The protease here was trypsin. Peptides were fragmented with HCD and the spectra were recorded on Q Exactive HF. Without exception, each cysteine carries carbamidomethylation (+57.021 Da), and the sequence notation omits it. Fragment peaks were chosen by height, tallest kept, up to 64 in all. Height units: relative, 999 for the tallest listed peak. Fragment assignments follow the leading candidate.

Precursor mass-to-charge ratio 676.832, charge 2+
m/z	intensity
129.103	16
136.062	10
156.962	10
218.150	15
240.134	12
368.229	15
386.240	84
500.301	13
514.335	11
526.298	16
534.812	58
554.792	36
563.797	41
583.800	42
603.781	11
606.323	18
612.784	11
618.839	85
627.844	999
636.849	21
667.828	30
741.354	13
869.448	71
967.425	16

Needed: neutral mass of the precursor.
First m/z − 1.00728, then × 2: 1351.649 Da.

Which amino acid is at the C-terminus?
It is lysine (K).

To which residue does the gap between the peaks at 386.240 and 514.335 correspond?
A difference of 128.095 is observed; it matches lysine (K), residue mass 128.095.

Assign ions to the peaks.
218.150 [y2+ +AK] | 386.240 [y4+ +PA] | 514.335 [y5+ +K] | 500.301 [y9++] | 583.800 [y10++ +S[Phospho]] | 967.425 [b8+] | 603.781 [b11++ +PAA] | 129.103 [y1-H2O+] | 368.229 [y4-H2O+] | 534.812 [y10-H3PO4++] | 741.354 [b7-H3PO4+] | 869.448 [b8-H3PO4+] | 554.792 [b11-H3PO4++] | 627.844 [precursor-H3PO4++] | 667.828 [precursor-H2O++] | 240.134 [internal-PAA]

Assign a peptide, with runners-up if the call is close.
1) ADS[Phospho]RESLKPAAK - 0.85
2) ADSRES[Phospho]LKPAAK - 0.10
Positional isomers that this scan does not fully resolve.

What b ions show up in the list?
b8 and b11.